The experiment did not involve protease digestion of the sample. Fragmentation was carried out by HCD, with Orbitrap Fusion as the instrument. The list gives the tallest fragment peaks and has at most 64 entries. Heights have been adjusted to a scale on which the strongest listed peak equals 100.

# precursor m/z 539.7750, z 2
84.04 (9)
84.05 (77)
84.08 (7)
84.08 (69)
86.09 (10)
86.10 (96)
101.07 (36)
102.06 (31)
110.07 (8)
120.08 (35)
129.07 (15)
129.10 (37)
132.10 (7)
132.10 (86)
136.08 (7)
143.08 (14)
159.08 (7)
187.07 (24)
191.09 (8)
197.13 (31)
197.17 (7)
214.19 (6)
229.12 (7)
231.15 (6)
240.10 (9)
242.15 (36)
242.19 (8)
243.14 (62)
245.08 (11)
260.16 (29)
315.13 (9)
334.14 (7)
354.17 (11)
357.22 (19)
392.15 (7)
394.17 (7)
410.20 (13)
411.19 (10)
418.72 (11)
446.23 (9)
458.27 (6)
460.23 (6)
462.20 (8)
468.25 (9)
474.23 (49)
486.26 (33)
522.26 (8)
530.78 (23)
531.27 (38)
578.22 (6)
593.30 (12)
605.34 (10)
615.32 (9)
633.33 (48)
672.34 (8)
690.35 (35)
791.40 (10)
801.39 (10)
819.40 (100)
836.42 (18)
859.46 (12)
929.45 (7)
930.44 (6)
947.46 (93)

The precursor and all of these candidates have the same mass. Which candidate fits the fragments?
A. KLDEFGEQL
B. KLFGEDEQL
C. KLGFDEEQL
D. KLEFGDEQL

Option: A; peptide: KLDEFGEQL.

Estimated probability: 0.99
Ions assigned:
84.05: immonium E-H2O
84.08: immonium K-NH3
86.10: immonium L/I
101.07: immonium Q
102.06: immonium E
120.08: immonium F
132.10: y1
159.08: internal GE-CO
187.07: internal GE
214.19: a2
229.12: internal LD
242.15: y2-H2O
242.19: b2
243.14: y2-NH3
245.08: internal DE
260.16: y2
315.13: internal GEQ
334.14: internal EFG
357.22: b3
392.15: internal DEF
410.20: b7²⁺
446.23: y4
458.27: a4
462.20: internal FGEQ
468.25: b4-H2O
474.23: b8²⁺
486.26: b4
530.78: prec-H2O²⁺
531.27: prec-NH3²⁺
593.30: y5
605.34: a5
615.32: b5-H2O
633.33: b5
672.34: b6-H2O
690.35: b6
791.40: a7
801.39: b7-H2O
819.40: b7
929.45: b8-H2O
930.44: b8-NH3
947.46: b8